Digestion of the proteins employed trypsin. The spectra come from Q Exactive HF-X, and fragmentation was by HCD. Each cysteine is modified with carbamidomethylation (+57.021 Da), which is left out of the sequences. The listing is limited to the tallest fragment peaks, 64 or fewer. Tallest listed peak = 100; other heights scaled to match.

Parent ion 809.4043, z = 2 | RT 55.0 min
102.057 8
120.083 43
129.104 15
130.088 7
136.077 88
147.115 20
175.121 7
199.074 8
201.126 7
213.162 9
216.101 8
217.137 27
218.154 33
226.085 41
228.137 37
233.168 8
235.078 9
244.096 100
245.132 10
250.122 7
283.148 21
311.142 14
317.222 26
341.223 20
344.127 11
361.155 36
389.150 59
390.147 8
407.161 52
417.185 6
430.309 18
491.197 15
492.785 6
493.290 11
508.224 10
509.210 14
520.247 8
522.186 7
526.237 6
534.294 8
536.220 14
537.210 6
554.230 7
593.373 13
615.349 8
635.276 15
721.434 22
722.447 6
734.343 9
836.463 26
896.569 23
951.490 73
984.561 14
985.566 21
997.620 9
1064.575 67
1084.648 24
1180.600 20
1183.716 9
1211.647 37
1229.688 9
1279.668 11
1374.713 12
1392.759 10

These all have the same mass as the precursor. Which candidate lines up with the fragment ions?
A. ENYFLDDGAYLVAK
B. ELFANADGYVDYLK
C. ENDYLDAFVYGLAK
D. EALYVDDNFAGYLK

Option: A; peptide: ENYFLDDGAYLVAK.

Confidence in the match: confident, 99%
Fragment matches:
- 102.057: a1
- 120.083: F immonium
- 129.104: y1-H2O
- 130.088: y1-NH3
- 136.077: Y immonium
- 147.115: y1
- 201.126: y2-NH3
- 213.162: int(LV)
- 216.101: a2
- 218.154: y2
- 226.085: b2-H2O
- 244.096: b2
- 283.148: int(YF-CO)
- 311.142: int(YF)
- 317.222: y3
- 389.150: b3-H2O
- 407.161: b3
- 430.309: y4
- 526.237: a4
- 536.220: b4-H2O
- 537.210: b4-NH3
- 554.230: b4
- 593.373: y5
- 721.434: y7
- 836.463: y8
- 951.490: y9
- 1064.575: y10
- 1211.647: y11
- 1374.713: y12